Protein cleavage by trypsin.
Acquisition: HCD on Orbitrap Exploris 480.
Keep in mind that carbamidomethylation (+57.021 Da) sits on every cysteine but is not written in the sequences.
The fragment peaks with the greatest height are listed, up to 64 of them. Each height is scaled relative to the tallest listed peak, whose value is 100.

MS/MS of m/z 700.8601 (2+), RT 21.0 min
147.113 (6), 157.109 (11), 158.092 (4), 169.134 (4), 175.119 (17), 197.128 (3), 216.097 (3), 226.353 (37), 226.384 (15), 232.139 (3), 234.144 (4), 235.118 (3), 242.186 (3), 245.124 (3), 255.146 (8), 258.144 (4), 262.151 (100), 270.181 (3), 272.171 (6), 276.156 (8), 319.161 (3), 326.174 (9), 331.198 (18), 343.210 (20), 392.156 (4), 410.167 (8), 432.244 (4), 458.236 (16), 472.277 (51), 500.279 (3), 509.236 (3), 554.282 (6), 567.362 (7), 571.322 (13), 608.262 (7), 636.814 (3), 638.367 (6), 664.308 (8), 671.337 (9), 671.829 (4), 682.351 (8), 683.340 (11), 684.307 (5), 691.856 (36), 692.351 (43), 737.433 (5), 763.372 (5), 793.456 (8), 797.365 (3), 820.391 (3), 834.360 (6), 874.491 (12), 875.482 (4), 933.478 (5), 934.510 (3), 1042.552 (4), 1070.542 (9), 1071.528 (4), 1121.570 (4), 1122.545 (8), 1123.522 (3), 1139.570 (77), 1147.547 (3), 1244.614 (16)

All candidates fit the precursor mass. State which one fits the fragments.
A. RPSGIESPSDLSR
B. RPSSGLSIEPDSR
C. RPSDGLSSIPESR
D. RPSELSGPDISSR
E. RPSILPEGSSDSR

Answer: E
Compare the matched b and y ions: 5 for A, 5 for B, 5 for C, 5 for D and 8 for E.

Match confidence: confident, 99%
Identified fragments:
ion	m/z
y1-H2O	157.109
y1-NH3	158.092
y1	175.119
y2-NH3	245.124
y2	262.151
b5	567.362
y6	608.262
prec-H2O(2+)	691.856
prec-NH3(2+)	692.351
b7	793.456
y8	834.360
b11-H2O	1121.570
b11-NH3	1122.545
b11	1139.570
y12	1244.614